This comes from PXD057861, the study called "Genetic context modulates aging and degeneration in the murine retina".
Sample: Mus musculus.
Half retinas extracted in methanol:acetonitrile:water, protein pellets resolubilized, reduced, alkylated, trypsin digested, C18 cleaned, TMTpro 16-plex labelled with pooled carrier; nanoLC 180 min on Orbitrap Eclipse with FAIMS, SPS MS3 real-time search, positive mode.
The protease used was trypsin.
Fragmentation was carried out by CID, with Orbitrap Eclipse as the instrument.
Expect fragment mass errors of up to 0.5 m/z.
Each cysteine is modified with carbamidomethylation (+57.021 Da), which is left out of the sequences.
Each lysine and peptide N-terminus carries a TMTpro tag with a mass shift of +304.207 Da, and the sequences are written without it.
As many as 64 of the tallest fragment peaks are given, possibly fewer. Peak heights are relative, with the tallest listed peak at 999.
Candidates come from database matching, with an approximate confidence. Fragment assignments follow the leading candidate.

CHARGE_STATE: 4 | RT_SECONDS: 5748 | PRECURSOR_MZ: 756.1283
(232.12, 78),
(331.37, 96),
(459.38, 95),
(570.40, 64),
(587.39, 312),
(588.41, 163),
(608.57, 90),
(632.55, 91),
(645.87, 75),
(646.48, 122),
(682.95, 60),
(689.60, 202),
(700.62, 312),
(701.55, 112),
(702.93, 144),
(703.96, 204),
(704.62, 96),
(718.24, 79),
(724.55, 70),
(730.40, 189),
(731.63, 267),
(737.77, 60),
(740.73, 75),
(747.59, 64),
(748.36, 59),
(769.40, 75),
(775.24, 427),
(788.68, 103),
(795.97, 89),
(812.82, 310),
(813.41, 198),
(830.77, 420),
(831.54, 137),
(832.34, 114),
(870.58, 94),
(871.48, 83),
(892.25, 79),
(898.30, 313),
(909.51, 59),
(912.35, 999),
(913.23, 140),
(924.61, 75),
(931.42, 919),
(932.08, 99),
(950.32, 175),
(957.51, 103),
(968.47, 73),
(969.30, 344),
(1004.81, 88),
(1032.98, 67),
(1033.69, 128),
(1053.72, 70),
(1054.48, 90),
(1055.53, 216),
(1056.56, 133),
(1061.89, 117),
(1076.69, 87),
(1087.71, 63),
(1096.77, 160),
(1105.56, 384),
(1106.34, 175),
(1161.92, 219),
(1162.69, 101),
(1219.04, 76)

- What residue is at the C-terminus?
  R = arginine.

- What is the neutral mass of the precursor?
  In daltons, 3020.484, from (m/z − 1.00728) × 4.

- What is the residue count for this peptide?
  Peptide length = 24 residues.

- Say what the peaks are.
  912.35 [b13++] | 830.77 [b12++] | 700.62 [y6] | 587.39 [y5] | 731.63 [y13++] | 1161.92 [b18++] | 813.41 [y7] | 701.55 [y6 isotope] | 957.51 [y9 or y17++] | 331.37 [y3] | 459.38 [y4] | 870.58 [y8] | 1076.69 [b16++] | 232.12 [y2] | 968.47 [b14++] | 1032.98 [b15++] | 570.40 [y5-NH3]

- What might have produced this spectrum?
  VVNDDCTHEADVYIESGIIQQVGR (0.99)